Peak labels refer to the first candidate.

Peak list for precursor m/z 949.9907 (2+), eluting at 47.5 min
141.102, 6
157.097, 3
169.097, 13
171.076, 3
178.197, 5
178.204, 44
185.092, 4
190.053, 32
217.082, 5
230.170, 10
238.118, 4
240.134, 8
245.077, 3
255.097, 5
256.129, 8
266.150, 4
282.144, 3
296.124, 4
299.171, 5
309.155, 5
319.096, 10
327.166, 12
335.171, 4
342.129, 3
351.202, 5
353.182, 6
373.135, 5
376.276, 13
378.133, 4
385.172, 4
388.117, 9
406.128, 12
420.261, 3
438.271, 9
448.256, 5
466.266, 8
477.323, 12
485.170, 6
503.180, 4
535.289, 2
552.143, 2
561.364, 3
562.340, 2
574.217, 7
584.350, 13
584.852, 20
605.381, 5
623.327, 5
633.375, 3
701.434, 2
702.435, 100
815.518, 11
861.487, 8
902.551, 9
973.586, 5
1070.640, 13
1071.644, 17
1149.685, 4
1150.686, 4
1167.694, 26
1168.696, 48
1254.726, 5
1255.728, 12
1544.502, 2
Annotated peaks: y1+ +K(tmt) (376.276) | y2+ +T (477.323) | y3+ +Q (605.381) | y4+ +P (702.435) | y5+ +L (815.518) | y6+ +S (902.551) | y7+ +A (973.586) | y8+ +P (1070.640) | y9+ +P (1167.694) | y9++ (584.350) | y10+ +S (1254.726) | b1+ +(ac)-M(ox) (190.053) | b2+ +E (319.096) | b3+ +S (406.128) | b4+ +P (503.180) | b5+ +A (574.217) | y9-H2O+ (1149.685) | b2-CH4SO+ (255.097) | b3-CH4SO+ (342.129) | b3-H2O+ (388.117) | b4-H2O+ (485.170) | a3+ (378.133) | int. PA-CO (141.102) | int. SP-CO (157.097) | int. PA (169.097) | int. SP (185.092) | int. ES (217.082) | int. SPA-H2O (238.118) | int. PAA (240.134) | int. SPA (256.129) | int. PPA (266.150) | int. SPP (282.144) | int. PQT-H2O (309.155) | int. PQT (327.166) | int. ASPP (353.182) | int. ESPA (385.172) | int. PPASL (466.266) | whole tag (230.170) | y8+ M+1 (1071.644) | y9-H2O+ M+1 (1150.686)
Shortlist:
- (ac)-M(ox)ESPAASPPASLPQTK(tmt) (0.99)
Calculated monoisotopic mass: 1897.9658 Da
Explained intensity: 68%
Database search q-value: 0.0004
Order not fixed by the main ion series: none

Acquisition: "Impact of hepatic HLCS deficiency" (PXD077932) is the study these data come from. Origin (species): Mus musculus. Sample conditions: run type: fraction series; material: liver; genotype: Hlcs floxed; time: 24 h fasted; tmt mix: eGFP-injected control and iCre-injected Hlcs liver knockout; fraction: 23. The proteins underwent trypsin digestion. MS2 spectra: HCD, acquired on Orbitrap Fusion Lumos.